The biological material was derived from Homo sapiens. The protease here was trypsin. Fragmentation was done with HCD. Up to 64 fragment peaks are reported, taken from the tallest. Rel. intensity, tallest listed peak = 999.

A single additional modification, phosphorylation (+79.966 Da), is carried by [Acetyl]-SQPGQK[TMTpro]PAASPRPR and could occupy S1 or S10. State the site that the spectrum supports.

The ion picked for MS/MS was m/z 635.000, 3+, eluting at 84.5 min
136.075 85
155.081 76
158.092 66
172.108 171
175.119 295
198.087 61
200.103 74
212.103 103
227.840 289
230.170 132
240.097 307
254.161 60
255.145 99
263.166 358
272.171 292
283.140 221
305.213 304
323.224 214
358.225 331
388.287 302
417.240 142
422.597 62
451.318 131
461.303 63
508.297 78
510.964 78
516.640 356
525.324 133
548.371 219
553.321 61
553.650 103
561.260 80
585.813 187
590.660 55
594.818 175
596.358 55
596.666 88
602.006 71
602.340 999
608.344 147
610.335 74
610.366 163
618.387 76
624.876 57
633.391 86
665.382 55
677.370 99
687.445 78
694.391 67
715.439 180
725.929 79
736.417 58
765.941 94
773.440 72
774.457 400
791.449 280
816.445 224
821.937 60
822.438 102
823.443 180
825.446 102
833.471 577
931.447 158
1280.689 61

A modification at S10 accounts for y12++ at 823.443 and y8+ at 931.447, whereas one at S1 does not. Result: site S10, [Acetyl]-SQPGQK[TMTpro]PAAS[Phospho]PRPR.

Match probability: 99%
Explained peaks:
ion	m/z
internal-PG	155.081
y1-NH3+	158.092
y1+	175.119
b2-H2O+	240.097
y2-H2O+	254.161
y2-NH3+	255.145
y4++	263.166
y2+	272.171
internal-QPG	283.140
cleaved tag	305.213
y8-H3PO4++	417.240
y4-NH3+	508.297
y4+	525.324
parent-H3PO4+++	602.340
internal-GQK[TMTpro]	618.387
y9-H3PO4++	633.391
y6-H3PO4+	665.382
internal-PGQK[TMTpro]	715.439
y11-H3PO4++	725.929
y7-H3PO4+	736.417
y12-H3PO4++	774.457
y12++	823.443
y8-H3PO4+	833.471
y8+	931.447
b10-H3PO4+	1280.689